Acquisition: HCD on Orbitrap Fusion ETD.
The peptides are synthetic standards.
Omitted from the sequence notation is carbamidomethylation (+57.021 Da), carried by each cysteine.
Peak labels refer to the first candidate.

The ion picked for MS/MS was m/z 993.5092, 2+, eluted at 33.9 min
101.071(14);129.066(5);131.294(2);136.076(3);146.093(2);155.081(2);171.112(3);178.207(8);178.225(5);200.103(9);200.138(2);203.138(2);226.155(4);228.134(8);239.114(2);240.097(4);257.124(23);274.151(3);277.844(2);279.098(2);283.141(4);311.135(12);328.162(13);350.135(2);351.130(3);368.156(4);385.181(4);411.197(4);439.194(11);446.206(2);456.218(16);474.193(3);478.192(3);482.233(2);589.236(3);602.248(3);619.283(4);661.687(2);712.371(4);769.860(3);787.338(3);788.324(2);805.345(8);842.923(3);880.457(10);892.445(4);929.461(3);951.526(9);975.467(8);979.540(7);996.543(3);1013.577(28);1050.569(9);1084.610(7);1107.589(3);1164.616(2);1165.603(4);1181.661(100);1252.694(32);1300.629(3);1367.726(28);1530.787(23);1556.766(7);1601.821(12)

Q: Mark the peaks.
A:
203.138: y2
1013.577: y10
1084.610: y11
1181.661: y12
1252.694: y13
1367.726: y14
1530.787: y15
1601.821: y16
929.461: y18++
129.066: b2
257.124: b3
385.181: b4
456.218: b5
619.283: b6
805.345: b8
892.445: b18++
996.543: y10-NH3
239.114: b3-H2O
240.097: b3-NH3
368.156: b4-NH3
439.194: b5-NH3
602.248: b6-NH3
787.338: b8-H2O
788.324: b8-NH3
769.860: b16-H2O++
101.071: a2
171.112: int. VA
200.103: int. AQ
200.138: int. VQ-CO
228.134: int. VQ
279.098: int. YD
328.162: int. AQQ
350.135: int. AYD
478.192: int. QAYD
136.076: Y immonium

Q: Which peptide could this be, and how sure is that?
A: GAQQAYDAPAPSRGSVQVAL
Estimated probability: 99%
Alternatives: -

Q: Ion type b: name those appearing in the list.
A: b2, b3, b4, b5, b6, b8 and b18.